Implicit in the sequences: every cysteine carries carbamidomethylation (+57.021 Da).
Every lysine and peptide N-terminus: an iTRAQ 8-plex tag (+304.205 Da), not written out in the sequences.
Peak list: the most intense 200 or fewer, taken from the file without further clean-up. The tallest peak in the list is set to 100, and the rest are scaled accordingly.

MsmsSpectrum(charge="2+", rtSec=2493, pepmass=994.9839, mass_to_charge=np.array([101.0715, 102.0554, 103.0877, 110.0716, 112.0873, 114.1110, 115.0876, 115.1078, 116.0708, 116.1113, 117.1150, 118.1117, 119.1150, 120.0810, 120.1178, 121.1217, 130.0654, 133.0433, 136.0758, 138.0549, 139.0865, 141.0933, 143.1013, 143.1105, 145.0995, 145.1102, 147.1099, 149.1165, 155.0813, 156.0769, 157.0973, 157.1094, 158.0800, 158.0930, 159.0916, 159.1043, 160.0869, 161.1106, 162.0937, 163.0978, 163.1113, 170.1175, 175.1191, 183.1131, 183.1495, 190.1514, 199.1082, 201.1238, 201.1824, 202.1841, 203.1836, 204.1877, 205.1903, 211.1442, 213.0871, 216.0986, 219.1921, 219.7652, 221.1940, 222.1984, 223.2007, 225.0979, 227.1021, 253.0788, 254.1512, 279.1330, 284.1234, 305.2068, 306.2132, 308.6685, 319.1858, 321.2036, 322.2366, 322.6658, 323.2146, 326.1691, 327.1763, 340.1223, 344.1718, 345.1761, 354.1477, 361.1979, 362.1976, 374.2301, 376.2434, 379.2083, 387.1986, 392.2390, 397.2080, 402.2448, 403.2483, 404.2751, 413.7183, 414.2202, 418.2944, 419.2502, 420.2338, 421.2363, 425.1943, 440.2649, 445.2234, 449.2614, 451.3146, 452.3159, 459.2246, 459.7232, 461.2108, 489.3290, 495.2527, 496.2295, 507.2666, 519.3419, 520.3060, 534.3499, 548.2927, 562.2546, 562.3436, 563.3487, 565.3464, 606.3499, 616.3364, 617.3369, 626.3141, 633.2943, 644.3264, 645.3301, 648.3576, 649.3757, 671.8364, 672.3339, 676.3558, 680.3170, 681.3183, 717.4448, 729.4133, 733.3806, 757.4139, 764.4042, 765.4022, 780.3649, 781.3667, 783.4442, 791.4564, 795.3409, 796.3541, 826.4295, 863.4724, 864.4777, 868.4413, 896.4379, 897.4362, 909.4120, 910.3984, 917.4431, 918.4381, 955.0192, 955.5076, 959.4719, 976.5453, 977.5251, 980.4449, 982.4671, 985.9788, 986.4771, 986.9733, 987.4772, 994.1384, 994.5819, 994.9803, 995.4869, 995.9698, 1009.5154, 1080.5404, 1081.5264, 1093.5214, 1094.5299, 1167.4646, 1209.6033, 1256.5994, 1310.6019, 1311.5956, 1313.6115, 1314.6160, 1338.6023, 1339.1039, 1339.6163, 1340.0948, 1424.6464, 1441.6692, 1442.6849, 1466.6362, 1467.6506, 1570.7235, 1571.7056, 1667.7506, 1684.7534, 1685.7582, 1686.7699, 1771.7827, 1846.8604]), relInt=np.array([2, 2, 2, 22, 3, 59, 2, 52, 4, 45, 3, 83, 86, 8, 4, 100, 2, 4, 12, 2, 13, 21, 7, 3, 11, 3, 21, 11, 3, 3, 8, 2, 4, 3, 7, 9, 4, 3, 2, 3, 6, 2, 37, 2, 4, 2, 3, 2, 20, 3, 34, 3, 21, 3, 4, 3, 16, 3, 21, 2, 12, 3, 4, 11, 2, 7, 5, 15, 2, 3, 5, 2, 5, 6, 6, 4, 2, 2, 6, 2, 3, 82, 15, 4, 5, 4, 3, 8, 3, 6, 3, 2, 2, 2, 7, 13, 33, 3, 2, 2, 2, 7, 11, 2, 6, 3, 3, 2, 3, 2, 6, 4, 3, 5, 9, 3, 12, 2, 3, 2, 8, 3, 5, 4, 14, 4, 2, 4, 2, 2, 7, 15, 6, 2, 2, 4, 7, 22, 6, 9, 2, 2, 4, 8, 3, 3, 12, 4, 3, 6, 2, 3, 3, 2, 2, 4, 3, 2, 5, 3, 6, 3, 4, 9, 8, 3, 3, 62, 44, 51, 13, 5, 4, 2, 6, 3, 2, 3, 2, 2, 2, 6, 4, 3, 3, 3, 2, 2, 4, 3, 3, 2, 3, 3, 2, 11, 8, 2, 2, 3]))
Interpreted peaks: {"101.07": "imm. Q", "102.06": "imm. E", "112.09": "imm. R-NH3", "114.11": "reporter ion", "115.11": "reporter ion", "116.11": "reporter ion", "117.12": "reporter ion", "118.11": "reporter ion", "119.12": "reporter ion", "120.12": "reporter ion", "121.12": "reporter ion", "136.08": "imm. Y", "157.11": "y(1)-H2O", "158.09": "y(1)-NH3", "175.12": "y(1)", "419.25": "b(1)", "461.21": "y(4)", "520.31": "a(2)", "548.29": "b(2)", "562.25": "y(5)", "633.29": "y(6)", "648.36": "a(3)", "676.36": "b(3)", "733.38": "b(4)", "780.36": "y(7)", "781.37": "y(7) 13C", "868.44": "a(5)", "896.44": "b(5)", "897.44": "b(5) 13C", "909.41": "y(8)", "980.44": "y(9)", "985.98": "precursor-H2O++", "986.48": "precursor-NH3++", "986.97": "precursor-NH3++ 13C", "987.48": "precursor-NH3++ 13C2", "994.98": "precursor++", "995.49": "precursor++ 13C", "1009.52": "b(6)", "1093.52": "y(10)", "1094.53": "y(10) 13C", "1209.60": "b(8)", "1256.60": "y(11)", "1313.61": "y(12)", "1314.62": "y(12) 13C", "1424.65": "y(13)-NH3", "1441.67": "y(13)", "1442.68": "y(13) 13C", "1570.72": "y(14)"}
Assignment: NEQGYLAEFATGNDR
Confidence: firm, 99%
Calculated mass: 1987.9542 Da | Backbone bonds with an ion: 12 of 14 | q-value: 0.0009 | Species: Penaeus vannamei | Residues whose order the peaks leave open: G12-D14

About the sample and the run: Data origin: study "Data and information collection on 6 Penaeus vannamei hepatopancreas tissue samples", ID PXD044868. Organism(s): Penaeus vannamei. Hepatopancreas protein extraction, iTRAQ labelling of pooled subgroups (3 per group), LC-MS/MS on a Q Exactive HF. Experimental condition: material: hepatopancreas; treatment: white spot syndrome virus infection; time: 12 h post infection. The peptides result from digestion with trypsin. The instrument used was Q Exactive HF.